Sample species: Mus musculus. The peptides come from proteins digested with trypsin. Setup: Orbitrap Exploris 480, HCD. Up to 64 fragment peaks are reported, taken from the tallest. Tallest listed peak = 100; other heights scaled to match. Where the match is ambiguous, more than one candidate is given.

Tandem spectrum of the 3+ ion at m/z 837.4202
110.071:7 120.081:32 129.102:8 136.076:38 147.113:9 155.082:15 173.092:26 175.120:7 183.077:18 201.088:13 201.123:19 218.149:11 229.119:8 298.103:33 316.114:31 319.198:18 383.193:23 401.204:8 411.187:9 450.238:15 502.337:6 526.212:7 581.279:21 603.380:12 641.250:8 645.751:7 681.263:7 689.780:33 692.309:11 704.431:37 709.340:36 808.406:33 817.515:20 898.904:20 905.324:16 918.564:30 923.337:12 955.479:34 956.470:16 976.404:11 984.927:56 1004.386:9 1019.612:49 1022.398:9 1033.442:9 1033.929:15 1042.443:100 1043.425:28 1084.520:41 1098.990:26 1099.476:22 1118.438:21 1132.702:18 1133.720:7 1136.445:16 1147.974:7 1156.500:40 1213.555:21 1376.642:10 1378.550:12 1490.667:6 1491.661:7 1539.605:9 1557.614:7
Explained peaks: imm H at 110.071 | imm F at 120.081 | y1 at 175.120 | y4 at 502.337 | y5 at 603.380 | b12-NH3^2 at 645.751 | b13-NH3^2 at 681.263 | b13^2 at 689.780 | y6 at 704.431 | y7 at 817.515 | y8 at 918.564 | y9 at 1019.612 | y10 at 1132.702 | b13 at 1378.550
Suggested sequence: TFHETLNCCGSNALTTLTTTILR
Chance of being right: 90%
Molecular formula: C106H176N30O36S2
Calculated mass: 2509.2305 Da
Precursor error: +3.3 ppm
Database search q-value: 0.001
From protein: CD81 antigen (Cd81, P35762)
Protein positions: 149-171
Observed mass: 2509.239 Da
Stretches of unproven order: T1-A13, T20-L22